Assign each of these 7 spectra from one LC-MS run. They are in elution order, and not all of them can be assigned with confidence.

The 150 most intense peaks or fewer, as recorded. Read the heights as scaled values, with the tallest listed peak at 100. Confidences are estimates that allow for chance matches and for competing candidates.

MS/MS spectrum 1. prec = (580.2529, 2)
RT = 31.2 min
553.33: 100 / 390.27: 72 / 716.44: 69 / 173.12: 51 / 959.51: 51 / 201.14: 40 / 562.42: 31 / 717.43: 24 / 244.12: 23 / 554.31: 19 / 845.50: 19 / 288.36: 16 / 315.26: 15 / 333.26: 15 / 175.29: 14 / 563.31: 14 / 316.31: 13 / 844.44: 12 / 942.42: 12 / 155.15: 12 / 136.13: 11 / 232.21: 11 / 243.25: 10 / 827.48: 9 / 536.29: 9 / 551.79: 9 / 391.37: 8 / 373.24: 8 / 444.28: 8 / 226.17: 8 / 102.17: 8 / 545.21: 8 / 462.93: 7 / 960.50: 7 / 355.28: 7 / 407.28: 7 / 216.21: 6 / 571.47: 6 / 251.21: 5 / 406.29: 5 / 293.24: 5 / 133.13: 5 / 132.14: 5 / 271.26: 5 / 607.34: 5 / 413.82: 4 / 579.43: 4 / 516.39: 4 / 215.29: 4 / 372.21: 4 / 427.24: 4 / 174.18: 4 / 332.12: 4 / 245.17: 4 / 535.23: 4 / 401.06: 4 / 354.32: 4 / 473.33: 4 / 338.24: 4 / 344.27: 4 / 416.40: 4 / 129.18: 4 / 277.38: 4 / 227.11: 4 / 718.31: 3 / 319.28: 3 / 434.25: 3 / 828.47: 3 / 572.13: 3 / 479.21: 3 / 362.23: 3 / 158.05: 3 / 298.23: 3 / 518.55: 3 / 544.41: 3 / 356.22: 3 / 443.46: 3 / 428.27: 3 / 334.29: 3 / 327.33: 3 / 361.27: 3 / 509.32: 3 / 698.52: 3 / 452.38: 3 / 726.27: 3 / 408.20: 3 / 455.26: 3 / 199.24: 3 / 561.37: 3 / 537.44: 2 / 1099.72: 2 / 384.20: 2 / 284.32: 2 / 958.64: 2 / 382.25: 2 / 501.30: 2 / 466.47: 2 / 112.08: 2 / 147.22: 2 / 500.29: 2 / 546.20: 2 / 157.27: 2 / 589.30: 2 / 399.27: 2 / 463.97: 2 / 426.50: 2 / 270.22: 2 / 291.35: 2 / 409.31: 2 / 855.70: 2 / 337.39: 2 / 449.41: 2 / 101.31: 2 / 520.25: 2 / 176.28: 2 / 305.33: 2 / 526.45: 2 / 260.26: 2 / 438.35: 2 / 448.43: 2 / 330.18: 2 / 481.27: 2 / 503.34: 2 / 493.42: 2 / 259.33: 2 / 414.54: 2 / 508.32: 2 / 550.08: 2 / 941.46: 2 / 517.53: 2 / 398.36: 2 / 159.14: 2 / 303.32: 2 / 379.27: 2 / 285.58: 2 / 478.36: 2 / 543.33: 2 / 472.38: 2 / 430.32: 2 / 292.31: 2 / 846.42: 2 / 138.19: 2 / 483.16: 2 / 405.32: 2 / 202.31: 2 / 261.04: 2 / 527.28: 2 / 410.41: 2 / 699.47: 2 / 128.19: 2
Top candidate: AENQ(deam)YYGTGR [60%]; alternatively AEN(deam)QYYGTGR [40%]
Measured neutral mass: 1158.491 Da
Peak labels (top candidate):
y1 175.29
y2 232.21
y3 333.26
y4 390.27
y5 553.33
y6 716.44
y7 845.50
y8 959.51
b2 201.14
b3 315.26
b4 444.28
b5 607.34
y4-NH3 373.24
y5-NH3 536.29
y8-NH3 942.42
b3-NH3 298.23
b4-NH3 427.24
b5-H2O 589.30
a2 173.12
b7 or y7-H2O 827.48
Imm-Y 136.13
y4 iso1 391.37
y5-NH3 iso1 537.44
y5 iso1 554.31
y6 iso1 717.43
y7 iso1 846.42
y8 iso1 960.50

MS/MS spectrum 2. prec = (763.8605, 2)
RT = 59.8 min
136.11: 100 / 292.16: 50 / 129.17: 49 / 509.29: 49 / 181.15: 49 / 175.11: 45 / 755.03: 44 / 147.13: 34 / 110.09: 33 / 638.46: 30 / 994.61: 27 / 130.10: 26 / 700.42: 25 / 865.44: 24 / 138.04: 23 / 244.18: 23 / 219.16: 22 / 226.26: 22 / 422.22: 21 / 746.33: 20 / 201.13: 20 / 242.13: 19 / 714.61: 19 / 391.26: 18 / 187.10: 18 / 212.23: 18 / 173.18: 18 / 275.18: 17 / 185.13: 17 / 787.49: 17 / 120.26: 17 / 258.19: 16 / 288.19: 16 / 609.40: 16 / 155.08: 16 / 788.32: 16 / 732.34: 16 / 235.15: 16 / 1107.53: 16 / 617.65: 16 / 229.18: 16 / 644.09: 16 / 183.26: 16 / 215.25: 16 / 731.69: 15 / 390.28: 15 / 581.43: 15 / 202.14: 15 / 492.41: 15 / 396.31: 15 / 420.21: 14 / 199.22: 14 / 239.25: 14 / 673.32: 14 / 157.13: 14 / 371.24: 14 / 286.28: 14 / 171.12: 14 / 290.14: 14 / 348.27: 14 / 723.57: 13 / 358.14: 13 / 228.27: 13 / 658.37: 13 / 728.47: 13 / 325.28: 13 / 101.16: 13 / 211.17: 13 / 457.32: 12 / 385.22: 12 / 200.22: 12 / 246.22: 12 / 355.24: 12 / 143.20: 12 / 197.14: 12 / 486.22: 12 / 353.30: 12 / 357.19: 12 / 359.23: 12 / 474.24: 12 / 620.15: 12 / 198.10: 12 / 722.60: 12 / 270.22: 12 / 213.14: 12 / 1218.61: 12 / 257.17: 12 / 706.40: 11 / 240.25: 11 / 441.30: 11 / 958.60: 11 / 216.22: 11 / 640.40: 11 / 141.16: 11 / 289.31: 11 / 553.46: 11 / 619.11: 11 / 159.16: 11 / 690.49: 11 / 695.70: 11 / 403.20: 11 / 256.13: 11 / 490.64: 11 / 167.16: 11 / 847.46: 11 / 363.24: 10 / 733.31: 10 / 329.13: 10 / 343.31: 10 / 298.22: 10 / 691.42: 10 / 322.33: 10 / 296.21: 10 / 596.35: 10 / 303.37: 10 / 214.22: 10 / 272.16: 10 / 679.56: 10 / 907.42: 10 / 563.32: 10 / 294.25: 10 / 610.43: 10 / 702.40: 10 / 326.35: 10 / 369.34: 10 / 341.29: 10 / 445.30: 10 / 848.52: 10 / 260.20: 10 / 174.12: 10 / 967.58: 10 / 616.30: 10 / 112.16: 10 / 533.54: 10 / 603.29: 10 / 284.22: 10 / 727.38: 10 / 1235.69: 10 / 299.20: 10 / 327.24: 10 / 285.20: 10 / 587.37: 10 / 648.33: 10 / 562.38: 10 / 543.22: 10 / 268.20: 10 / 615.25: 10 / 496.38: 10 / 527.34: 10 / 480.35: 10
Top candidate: YQQLENLESGW(diox)K [90%]
Formula: C67H99N17O24; Intensity explained: 15%; Bonds covered: 6 of 11; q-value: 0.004; Measured neutral mass: 1525.706 Da
Peak labels:
y1 147.13
y3 422.22
y4 509.29
y7 865.44
y9 1107.53
y10 1235.69
b2 292.16
b3 420.21
y1-H2O 129.17
b2-NH3 275.18
b3-NH3 403.20
p-H2O^2 755.03

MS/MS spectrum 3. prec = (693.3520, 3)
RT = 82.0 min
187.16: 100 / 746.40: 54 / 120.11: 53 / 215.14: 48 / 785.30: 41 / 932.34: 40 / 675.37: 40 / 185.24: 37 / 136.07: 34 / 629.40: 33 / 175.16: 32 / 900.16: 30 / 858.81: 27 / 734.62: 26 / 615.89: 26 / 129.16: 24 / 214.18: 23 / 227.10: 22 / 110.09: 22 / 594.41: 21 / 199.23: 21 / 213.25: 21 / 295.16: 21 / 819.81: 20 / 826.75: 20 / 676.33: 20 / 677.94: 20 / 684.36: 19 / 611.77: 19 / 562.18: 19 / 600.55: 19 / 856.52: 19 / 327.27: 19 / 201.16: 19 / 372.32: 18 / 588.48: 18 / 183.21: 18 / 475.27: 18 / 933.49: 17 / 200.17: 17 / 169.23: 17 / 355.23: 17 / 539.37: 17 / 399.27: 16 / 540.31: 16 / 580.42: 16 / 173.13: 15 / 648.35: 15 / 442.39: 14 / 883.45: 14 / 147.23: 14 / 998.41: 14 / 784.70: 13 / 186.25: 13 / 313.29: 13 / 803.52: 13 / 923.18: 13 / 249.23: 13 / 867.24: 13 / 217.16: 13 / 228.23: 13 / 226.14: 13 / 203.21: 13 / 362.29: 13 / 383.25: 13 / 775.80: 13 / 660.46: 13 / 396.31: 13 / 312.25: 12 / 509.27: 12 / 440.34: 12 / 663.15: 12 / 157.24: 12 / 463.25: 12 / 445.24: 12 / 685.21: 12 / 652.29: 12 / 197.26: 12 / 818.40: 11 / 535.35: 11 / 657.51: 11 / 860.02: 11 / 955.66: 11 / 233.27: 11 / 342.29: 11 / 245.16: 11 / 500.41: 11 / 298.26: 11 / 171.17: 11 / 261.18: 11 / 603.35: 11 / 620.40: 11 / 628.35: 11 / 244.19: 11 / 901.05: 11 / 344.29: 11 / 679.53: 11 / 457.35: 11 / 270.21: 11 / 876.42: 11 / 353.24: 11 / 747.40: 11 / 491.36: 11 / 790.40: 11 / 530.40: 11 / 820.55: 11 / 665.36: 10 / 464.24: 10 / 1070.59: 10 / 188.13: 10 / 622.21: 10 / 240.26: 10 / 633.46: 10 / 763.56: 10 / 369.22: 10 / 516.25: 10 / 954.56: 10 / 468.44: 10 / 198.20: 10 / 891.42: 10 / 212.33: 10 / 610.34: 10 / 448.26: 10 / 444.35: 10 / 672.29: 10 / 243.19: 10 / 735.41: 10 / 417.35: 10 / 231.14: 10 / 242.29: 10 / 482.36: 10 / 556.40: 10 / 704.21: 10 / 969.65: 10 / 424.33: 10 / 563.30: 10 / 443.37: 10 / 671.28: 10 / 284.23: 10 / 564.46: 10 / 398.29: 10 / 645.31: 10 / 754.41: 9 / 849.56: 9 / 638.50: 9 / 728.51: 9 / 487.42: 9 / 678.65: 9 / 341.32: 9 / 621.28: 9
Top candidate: TLFM(ox)TLDQLDHASITAQR selected as M+1 [99%]
Formula: C89H145N25O30S; Intensity explained: 26%; Bonds covered: 14 of 17; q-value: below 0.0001; Measured neutral mass: 2077.034 Da (M+1 peak)
Peak labels:
y1 175.16
y4 475.27
y5 588.48
y6 675.37
y7 746.40
y8 883.45
y9 998.41
y10^2 556.40
y11^2 620.40
y12^2 677.94
y13^2 734.62
y14^2 785.30
y16^2 932.34
b2 215.14
b3 362.29
b4 509.27
b5 610.34
a2 187.16
Imm-H 110.09
Imm-F 120.11
y6 iso1 676.33
y7 iso1 747.40

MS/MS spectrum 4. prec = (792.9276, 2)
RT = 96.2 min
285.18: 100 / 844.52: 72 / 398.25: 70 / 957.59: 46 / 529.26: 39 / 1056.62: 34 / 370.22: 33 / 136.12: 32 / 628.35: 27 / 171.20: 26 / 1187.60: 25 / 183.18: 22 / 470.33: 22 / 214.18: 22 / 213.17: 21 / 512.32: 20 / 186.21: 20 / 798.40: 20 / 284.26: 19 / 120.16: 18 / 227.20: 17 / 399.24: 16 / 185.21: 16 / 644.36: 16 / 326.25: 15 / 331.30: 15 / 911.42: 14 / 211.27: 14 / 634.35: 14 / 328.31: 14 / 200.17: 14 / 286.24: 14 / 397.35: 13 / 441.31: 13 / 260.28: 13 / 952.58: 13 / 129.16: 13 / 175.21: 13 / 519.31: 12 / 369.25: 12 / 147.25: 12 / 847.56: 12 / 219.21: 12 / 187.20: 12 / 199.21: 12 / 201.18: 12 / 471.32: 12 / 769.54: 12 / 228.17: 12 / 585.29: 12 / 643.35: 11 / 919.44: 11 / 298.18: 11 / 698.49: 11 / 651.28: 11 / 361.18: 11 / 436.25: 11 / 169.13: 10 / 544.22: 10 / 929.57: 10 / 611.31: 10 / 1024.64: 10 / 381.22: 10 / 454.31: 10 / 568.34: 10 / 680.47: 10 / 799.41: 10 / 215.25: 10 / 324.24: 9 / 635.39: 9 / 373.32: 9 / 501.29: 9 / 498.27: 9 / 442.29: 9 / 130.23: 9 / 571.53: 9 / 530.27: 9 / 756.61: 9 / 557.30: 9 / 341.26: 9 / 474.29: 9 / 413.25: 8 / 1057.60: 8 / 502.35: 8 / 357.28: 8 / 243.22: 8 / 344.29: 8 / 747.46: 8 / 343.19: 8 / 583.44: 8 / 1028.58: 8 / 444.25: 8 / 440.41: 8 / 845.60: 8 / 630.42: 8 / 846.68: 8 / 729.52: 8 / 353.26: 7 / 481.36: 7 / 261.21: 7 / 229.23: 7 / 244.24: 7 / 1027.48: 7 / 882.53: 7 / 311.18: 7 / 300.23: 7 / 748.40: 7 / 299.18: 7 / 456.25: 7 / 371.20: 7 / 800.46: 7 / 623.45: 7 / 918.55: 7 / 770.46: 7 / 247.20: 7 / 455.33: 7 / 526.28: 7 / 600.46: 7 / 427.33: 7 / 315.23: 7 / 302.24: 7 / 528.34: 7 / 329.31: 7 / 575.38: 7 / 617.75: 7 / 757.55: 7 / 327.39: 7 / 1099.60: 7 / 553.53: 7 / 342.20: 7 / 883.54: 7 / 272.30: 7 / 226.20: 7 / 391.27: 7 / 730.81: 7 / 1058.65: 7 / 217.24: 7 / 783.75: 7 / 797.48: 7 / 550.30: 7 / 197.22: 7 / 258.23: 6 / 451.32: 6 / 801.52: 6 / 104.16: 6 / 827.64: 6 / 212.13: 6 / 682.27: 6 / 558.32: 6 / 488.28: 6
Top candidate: (+26)-SGNLMVLPLDQMLK [90%]
Intensity explained: 36%; Bonds covered: 12 of 13; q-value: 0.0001; Measured neutral mass: 1583.841 Da
Peak labels:
y1 147.25
y2 260.28
y3 391.27
y4 519.31
y5 634.35
y6 747.46
y7 844.52
y8 957.59
y9 1056.62
y10 1187.60
b2 171.20
b3 285.18
b4 398.25
b5 529.26
b6 628.35
y1-H2O 129.16
y2-NH3 243.22
y3-H2O 373.32
y6-H2O 729.52
b4-NH3 381.22
b5-NH3 512.32
b6-NH3 611.31
a4 370.22
a5 or y4-H2O 501.29
Imm-M 104.16
b4 iso1 399.24
b5 iso1 530.27
y7 iso1 845.60
y9 iso1 1057.60

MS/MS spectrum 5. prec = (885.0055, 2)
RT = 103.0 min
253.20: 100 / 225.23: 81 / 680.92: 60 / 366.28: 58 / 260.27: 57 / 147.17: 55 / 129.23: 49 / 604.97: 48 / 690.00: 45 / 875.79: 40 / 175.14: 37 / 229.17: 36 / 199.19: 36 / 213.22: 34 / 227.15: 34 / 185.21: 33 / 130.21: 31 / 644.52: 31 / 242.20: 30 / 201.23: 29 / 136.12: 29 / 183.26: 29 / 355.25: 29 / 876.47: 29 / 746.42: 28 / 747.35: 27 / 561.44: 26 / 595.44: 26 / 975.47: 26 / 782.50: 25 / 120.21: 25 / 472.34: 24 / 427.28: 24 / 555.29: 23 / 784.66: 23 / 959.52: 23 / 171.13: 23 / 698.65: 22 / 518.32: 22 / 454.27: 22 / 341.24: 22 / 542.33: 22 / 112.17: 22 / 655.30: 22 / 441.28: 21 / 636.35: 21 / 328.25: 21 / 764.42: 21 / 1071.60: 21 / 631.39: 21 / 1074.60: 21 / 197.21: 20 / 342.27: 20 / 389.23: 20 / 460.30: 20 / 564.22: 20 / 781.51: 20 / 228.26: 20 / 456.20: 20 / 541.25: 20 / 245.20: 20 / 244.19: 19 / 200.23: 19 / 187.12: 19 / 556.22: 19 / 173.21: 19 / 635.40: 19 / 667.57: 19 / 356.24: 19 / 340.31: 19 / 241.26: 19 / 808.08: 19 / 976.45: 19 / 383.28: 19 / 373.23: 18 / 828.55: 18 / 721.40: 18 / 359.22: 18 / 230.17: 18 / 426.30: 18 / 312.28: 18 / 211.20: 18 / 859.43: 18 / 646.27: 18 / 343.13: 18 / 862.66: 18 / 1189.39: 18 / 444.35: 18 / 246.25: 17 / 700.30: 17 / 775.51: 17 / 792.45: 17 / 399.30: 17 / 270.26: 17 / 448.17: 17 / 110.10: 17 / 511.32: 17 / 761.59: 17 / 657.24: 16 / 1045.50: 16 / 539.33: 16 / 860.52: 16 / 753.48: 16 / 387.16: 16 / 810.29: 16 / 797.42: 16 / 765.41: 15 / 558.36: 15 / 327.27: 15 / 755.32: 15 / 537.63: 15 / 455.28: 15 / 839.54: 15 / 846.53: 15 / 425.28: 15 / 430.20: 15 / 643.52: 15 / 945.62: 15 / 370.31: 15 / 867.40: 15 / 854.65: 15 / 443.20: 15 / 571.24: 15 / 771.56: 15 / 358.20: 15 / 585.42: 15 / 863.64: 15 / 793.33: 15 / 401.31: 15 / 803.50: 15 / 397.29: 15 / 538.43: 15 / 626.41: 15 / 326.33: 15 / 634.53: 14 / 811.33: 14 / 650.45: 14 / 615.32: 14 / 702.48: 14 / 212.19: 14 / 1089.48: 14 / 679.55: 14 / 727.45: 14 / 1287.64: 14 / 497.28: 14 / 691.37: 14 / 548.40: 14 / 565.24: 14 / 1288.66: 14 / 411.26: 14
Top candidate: (+26)-ILLVDDDRELTSLLK [85%]; alternatively another sequence or form [15%]
Intensity explained: 21%; Bonds covered: 10 of 14; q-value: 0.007; Measured neutral mass: 1767.996 Da
Peak labels:
y1 147.17
y2 260.27
y3 373.23
y4 460.30
y5 561.44
y7 803.50
y8 959.52
y9 1074.60
b2 253.20
b3 366.28
b10^2 604.97
y1-H2O 129.23
y2-H2O 242.20
b7-H2O 792.45
a1 112.17
a2 225.23
p-H2O^2 875.79

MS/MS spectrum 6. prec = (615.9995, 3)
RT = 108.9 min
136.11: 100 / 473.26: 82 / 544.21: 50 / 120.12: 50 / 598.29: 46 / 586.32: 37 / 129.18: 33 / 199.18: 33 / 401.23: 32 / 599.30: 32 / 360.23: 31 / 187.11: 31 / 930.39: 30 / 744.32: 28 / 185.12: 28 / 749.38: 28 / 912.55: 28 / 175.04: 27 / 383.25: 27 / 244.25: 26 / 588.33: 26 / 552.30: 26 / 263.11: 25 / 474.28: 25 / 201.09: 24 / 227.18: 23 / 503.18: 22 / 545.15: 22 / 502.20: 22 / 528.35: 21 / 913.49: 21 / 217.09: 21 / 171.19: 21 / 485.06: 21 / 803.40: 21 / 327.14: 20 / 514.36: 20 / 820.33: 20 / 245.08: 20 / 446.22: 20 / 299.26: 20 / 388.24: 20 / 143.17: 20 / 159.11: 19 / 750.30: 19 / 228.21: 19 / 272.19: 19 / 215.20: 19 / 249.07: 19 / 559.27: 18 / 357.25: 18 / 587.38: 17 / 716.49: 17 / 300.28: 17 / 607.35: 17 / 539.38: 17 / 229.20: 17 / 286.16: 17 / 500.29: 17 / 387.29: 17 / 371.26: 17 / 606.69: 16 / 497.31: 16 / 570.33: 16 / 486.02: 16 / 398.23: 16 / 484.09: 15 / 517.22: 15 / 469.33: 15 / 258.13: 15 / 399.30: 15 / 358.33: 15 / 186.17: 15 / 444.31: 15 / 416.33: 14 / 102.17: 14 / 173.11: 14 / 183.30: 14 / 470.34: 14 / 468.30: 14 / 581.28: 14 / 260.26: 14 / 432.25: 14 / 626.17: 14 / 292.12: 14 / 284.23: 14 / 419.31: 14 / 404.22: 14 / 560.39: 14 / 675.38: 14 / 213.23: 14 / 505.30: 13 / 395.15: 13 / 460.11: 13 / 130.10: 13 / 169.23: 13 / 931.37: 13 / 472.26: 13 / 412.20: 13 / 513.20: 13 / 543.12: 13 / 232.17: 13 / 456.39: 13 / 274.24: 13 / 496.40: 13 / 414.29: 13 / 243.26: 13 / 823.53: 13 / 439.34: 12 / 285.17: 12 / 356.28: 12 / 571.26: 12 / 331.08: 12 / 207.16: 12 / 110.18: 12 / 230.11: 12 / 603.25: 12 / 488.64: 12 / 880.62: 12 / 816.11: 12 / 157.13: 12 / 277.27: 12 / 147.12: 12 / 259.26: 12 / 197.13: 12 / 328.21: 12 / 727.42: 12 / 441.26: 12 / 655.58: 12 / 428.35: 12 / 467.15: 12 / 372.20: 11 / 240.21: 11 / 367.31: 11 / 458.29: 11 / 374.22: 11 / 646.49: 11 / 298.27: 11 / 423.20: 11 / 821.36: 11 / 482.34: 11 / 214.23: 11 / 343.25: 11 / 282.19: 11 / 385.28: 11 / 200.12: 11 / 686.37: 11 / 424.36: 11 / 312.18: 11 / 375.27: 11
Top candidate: YAGLSEQALYYIGGVIK selected as M+1 [90%]
Formula: C87H133N19O25; Intensity explained: 15%; Bonds covered: 8 of 16; Measured neutral mass: 1844.977 Da (M+1 peak)
Peak labels:
y1 147.12
y4 416.33
y5 473.26
y6 586.32
y7 749.38
y8 912.55
b3 292.12
b8 820.33
b2-H2O 217.09
b6-H2O 603.25
Imm-Y 136.11
y5 iso1 474.28
y6 iso1 587.38
b8 iso1 821.36

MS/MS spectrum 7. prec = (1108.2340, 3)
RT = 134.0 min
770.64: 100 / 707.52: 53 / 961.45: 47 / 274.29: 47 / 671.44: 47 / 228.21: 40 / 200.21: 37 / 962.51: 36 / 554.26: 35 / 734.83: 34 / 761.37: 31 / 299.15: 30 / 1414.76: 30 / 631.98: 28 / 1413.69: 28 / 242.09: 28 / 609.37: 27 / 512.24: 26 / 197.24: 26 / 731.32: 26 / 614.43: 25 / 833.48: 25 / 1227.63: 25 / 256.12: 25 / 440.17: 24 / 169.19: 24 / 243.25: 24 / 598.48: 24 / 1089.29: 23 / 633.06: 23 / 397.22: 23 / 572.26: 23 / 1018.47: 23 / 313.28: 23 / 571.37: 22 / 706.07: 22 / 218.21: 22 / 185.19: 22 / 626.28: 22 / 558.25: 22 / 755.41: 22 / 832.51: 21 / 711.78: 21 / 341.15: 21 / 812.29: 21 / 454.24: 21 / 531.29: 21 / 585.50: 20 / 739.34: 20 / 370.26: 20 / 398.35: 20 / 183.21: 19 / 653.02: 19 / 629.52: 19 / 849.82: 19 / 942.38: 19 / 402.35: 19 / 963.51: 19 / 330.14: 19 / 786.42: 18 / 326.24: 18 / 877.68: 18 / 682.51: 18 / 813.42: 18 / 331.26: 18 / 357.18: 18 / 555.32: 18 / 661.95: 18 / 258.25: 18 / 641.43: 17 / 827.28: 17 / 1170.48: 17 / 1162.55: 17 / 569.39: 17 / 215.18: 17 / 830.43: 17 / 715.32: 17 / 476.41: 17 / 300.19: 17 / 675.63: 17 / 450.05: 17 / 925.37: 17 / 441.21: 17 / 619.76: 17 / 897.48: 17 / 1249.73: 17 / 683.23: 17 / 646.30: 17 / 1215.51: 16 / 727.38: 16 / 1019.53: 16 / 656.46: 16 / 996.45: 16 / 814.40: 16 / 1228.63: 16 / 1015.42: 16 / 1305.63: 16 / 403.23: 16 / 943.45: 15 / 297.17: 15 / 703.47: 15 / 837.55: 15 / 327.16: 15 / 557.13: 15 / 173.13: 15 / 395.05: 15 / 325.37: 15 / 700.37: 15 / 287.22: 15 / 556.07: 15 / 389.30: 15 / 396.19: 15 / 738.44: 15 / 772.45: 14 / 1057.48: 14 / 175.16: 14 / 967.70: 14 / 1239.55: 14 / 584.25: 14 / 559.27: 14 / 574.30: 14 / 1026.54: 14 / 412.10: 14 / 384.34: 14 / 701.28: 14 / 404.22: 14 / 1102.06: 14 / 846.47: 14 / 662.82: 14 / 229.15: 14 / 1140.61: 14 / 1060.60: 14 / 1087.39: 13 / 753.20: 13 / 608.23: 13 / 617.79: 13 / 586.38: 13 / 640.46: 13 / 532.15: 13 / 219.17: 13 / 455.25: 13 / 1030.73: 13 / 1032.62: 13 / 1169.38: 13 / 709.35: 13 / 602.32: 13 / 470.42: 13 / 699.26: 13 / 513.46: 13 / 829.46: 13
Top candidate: QVDDLEELDIGIQAIAAIPVGAAGEGIGESDVR selected as M+2 [45%]; alternatively QVDDLEELDIGIQALAAIPVGAAGEGIGESDVR selected as M+2 [45%]
Measured neutral mass: 3321.680 Da (M+2 peak)
Peak labels (top candidate):
y1 175.16
y2 274.29
y3 389.30
y8 832.51
y9 961.45
y10 1018.47
y15 1413.69
y15^2 707.52
b2 228.21
b5 571.37
b6 700.37
b7 829.46
b9 1057.48
b11 1227.63
b14^2 770.64
b5-NH3 554.26
a2 200.21
y9 iso1 962.51
y10 iso1 1019.53
b11 iso1 1228.63

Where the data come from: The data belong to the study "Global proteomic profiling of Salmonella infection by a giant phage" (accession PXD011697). In terms of species, the sample is from Salmonella phage SPN3US. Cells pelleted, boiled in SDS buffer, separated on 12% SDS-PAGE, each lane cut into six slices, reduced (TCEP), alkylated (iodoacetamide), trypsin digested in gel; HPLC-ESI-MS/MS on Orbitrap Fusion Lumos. The proteins had been digested by trypsin. Mass spectrometer: Orbitrap Fusion Lumos. Low-resolution MS/MS; allow 0.5 m/z on fragment masses.